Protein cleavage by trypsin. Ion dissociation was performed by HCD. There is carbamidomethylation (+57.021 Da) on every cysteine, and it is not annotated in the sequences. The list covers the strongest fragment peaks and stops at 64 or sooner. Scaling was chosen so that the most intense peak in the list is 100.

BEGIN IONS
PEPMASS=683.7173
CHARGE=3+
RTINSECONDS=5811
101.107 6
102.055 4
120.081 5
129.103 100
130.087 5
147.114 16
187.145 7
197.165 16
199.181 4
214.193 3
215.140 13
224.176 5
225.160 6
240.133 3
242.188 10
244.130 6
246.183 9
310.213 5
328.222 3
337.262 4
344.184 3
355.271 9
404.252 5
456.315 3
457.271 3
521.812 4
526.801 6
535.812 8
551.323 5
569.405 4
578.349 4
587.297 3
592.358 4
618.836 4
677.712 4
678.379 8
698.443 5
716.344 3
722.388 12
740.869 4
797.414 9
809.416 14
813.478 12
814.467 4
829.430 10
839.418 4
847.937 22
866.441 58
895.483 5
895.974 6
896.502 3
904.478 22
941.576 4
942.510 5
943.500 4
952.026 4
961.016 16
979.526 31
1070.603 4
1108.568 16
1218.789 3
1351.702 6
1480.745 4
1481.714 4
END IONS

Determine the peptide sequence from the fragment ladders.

The precursor appears at m/z 683.7173 with charge 3+; its neutral mass is 2048.130 Da.

y series read C-terminus first; origin at water plus a proton (19.018):
y1 147.114: +128.096 = K
y2 246.183: +99.069 = V
y4 404.252: +158.069 = a mass that would fit A + S, or G + T
y5 551.323: +147.071 = F
y7 722.388: +171.065 = a mass that would fit G + N
y8 809.416: +87.028 = S
y9 866.441: +57.025 = G
y10 979.526: +113.085 = L/I
y11 1108.568: +129.042 = E
y13 1351.702: +243.134 = a mass that would fit D + K, or R + S
y14 1480.745: +129.043 = E
How far from the last y ion to MH+? 568.39 = an unassigned stretch

b series, reading in from the N-terminus, initial value a proton (1.007):
b2 242.188: +241.181 = a mass that would fit K + L/I
b3 355.271: +113.083 = L/I
b4 456.315: +101.044 = T
b5 569.405: +113.090 = L/I
b6 698.443: +129.038 = E
b7 813.478: +115.035 = D
b8 941.576: +128.098 = K
b9 1070.603: +129.027 = E

That gives {241.181}LTLEDKELGS{171.065}F{158.069}VK; these steps do not settle the rest. Any L could be I.

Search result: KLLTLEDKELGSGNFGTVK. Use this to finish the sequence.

241.181: KL, 241.179 by calculation
171.065: GN, 171.064 by calculation
158.069: GT, 158.069 by calculation
Total: 2048.115 Da calculated, 2048.130 Da from the precursor.

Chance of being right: 0.90
Marked peaks: 129.103 is y1-H2O, 866.441 is y9, 979.526 is y10, 904.478 is y17++, 847.937 is y16++, 961.016 is y18++, 147.114 is y1, 1108.568 is y11, 809.416 is y8, 215.140 is int(LT), 722.388 is y7, 813.478 is b7, 242.188 is b2, 355.271 is b3, 797.414 is y15++, 246.183 is y2, 535.812 is b9++, 187.145 is int(LT-CO), 895.974 is y17-NH3++, 225.160 is b2-NH3, 101.107 is a1, 244.130 is int(DK), 526.801 is b9-H2O++, 1351.702 is y13, 551.323 is y5, 404.252 is y4, 698.443 is b6, 130.087 is y1-NH3, 120.081 is imm. F, 895.483 is y17-H2O++, 310.213 is int(LLT-H2O), 224.176 is b2-H2O, 569.405 is b5, 1070.603 is b9, 677.712 is precursor-H2O+++, 740.869 is y14++, 941.576 is b8, 943.500 is b18-NH3++, 618.836 is y12++, 1480.745 is y14, 337.262 is b3-H2O, 102.055 is imm. E, 592.358 is b10++, 839.418 is y16-NH3++, 952.026 is b18++, 328.222 is int(LLT), 457.271 is int(LTLE), 214.193 is a2, 344.184 is int(TLE), 456.315 is b4